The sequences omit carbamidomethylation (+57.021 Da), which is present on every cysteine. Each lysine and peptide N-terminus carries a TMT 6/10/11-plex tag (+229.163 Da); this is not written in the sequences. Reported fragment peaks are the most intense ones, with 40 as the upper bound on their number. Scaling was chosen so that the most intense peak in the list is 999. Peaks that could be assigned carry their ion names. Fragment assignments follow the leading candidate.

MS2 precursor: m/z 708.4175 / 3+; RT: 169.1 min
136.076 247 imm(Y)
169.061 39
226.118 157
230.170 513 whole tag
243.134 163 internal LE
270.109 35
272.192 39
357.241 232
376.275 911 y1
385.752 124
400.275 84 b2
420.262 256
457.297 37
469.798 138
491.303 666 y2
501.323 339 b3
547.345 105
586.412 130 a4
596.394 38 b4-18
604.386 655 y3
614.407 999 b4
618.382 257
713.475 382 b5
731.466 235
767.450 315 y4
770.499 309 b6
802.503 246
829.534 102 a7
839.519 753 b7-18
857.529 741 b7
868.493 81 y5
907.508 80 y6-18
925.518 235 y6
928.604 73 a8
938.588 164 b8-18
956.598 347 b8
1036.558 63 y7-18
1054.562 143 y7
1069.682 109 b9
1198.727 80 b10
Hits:
1) GLTIVGSVLEGTYLDK	0.99
Formula: C91[13C]8H165N19[15N]2O29 | Calculated monoisotopic mass: 2122.2291 Da | Cleavages seen: 14 of 15 | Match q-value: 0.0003 | Order not shown by the fragments: G1-L2

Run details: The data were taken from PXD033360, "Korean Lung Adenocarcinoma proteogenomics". The sample material stems from Homo sapiens. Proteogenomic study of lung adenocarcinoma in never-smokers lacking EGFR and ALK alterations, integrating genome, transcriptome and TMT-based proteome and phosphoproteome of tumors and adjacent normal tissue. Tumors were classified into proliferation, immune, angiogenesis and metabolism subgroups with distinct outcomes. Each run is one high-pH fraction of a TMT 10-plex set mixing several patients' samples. Sample conditions: material: lung tissue; clinical group: never-smoker lung adenocarcinoma without EGFR or ALK alteration; extract: tryptic peptides, high-pH reversed-phase fraction, global proteome; fraction: 12. The digestion used trypsin. Fragment spectra were generated by HCD and measured on Q Exactive.